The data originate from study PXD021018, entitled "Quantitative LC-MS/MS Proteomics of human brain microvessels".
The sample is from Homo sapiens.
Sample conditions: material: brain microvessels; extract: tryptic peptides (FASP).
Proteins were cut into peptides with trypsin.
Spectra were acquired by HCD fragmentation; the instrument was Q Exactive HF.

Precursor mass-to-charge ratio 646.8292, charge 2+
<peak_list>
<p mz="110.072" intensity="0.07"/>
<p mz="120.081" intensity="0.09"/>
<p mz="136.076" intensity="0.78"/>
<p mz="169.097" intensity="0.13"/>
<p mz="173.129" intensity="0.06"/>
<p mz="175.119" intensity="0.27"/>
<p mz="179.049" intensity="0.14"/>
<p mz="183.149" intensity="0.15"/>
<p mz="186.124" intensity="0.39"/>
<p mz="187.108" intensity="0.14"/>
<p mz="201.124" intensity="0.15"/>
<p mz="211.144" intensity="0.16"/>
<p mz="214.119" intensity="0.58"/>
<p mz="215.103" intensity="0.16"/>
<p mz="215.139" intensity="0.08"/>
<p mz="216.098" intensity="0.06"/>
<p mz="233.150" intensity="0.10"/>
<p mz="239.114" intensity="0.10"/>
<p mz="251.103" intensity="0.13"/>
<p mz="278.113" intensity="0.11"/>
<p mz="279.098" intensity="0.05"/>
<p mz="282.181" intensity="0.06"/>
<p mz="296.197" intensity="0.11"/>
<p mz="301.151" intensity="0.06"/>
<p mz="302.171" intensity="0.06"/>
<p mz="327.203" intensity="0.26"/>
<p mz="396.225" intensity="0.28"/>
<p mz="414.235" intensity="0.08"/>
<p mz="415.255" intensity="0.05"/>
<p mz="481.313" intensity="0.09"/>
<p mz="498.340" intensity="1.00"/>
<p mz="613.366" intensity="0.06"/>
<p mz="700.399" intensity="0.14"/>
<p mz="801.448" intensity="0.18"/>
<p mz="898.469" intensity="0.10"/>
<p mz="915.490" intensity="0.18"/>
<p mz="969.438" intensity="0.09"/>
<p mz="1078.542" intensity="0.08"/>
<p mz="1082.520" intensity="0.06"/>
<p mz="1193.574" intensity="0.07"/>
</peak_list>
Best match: VDYNTSDPLIR
Assignment confidence: almost certain
Modified residues: none
Chemical formula: C56H89N15O20
Share of listed intensity explained: 55%
Bond coverage: 8 of 10
Residues whose order the peaks leave open: P8-I10
Fragment ions:
immonium Y	136.076
y_1+	175.119
int. PL-CO	183.149
a_2+	187.108
int. PL	211.144
b_2+	215.103
int. NT	216.098
int. DY-CO	251.103
int. YN	278.113
int. DY	279.098
y_4-NH3+	481.313
y_4+	498.340
y_5+	613.366
y_6+	700.399
y_7+	801.448
y_8-NH3+	898.469
y_8+	915.490
y_10+	1193.574